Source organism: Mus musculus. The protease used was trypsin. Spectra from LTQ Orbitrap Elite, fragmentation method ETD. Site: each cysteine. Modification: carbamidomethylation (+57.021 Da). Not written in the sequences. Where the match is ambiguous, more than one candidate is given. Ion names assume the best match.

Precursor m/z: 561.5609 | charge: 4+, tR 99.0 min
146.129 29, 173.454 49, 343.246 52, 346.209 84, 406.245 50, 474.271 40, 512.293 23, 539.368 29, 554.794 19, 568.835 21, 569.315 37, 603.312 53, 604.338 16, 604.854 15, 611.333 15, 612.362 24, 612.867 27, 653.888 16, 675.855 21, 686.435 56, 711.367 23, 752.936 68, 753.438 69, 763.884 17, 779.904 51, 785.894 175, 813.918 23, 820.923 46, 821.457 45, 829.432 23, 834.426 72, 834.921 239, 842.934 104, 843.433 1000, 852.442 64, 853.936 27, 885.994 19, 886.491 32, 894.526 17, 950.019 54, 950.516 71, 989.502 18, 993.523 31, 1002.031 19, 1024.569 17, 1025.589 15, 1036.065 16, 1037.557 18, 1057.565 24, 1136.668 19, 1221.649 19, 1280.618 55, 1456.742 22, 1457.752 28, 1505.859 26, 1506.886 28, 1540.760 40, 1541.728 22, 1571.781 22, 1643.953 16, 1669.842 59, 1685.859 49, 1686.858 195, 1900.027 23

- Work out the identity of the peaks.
  343.246 → z3
539.368 → z5
686.435 → z6
894.526 → z8
512.293 → z9(2+)
1136.668 → z10
568.835 → z10(2+)
653.888 → z12(2+)
752.936 → z14(2+)
821.457 → z15(2+)
885.994 → z16(2+)
950.019 → z17(2+)
993.523 → z18(2+)
346.209 → c3
474.271 → c4
603.312 → c5
1037.557 → c9
554.794 → c10(2+)
1221.649 → c11
611.333 → c11(2+)
675.855 → c12(2+)
711.367 → c13(2+)
779.904 → c14(2+)
1057.565 → c19(2+)
1900.027 → z17+H
753.438 → z14(2+) 13C
886.491 → z16(2+) 13C
950.516 → z17(2+) 13C

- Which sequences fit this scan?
  1. QISQEHTPVALEAHFVPLVK 99%

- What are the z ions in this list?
  z3, z5, z6, z8, z9, z10, z12, z14, z15, z16, z17 and z18.